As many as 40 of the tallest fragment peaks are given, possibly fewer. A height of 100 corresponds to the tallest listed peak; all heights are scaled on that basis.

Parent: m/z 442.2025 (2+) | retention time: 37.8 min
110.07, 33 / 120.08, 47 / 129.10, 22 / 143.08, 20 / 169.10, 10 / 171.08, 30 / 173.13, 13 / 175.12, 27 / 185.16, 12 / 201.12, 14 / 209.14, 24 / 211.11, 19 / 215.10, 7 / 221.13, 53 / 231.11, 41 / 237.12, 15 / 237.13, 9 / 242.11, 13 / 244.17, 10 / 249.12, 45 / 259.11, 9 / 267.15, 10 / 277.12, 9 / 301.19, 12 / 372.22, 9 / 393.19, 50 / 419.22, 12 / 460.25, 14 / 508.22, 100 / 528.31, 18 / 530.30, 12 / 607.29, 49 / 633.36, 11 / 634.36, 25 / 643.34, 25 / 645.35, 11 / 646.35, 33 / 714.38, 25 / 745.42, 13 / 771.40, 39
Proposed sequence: EFVDSMR
Estimated confidence: 0.98
Elemental formula: C37H58N10O13S | Theoretical neutral mass: 882.3906 Da | Error: -0.1 ppm | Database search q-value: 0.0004 | Neutral mass: 882.390 Da | Residues whose order the peaks leave open: E1-F2, S5-M6
Fragment ions: 175.12 (y1 +R); 393.19 (y3 +SM); 508.22 (y4 +D); 607.29 (y5 +V); 277.12 (b2 +EF); 259.11 (b2-H2O); 249.12 (a2); 120.08 (Imm-F)

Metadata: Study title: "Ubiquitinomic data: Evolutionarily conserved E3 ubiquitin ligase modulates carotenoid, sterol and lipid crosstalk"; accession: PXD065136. Derived from Phaffia rhodozyma. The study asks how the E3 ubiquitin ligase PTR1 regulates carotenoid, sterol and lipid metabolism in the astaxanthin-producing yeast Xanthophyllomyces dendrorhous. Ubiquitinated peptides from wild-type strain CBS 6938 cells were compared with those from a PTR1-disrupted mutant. Protease used: trypsin. MS instrument: Q Exactive HF-X | fragmentation: HCD.